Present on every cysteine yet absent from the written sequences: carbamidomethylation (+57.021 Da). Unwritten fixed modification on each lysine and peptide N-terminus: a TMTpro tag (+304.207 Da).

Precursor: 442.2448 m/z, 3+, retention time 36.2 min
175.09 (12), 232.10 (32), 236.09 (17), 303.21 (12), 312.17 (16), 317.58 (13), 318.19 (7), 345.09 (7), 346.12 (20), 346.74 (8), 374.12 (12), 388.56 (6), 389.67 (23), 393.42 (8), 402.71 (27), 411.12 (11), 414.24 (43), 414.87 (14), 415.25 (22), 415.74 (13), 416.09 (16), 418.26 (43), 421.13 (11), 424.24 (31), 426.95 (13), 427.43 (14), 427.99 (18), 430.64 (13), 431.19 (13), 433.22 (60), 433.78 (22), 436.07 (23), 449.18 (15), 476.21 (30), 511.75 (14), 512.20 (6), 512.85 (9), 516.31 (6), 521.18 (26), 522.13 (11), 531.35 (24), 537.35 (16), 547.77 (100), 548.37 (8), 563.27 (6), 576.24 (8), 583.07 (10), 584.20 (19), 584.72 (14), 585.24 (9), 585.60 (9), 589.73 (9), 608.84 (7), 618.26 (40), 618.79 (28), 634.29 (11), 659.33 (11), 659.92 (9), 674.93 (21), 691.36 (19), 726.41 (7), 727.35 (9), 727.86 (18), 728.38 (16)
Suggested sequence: ESLGVTMAGR (90%)
PTMs: only the fixed ones | Chemical formula: C49[13C]7H98N14[15N]2O18S | Theoretical neutral mass: 1323.7141 Da | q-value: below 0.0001 | Protein: Monooxygenase, FAD-binding (KY5_6109, A0A291QHY1) | Residues: 170-179 | Observed mass: 1323.713 Da
Assignments: 547.77 is b8++; 232.10 is y2; 402.71 is y8++; 521.18 is b2; 691.36 is b4 or y7; 511.75 is b7++; 175.09 is y1; 303.21 is y3; 634.29 is y6 or b3; 522.13 is b2 13C

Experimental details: The sample under study is from Streptomyces formicae. Sample details: material: whole-cell biomass; medium: SFM agar; time: 5 days growth. Peptides were generated by digestion with trypsin. Recorded with CID fragmentation (instrument: Orbitrap Eclipse). MS2 resolution: low (0.5 m/z tolerance).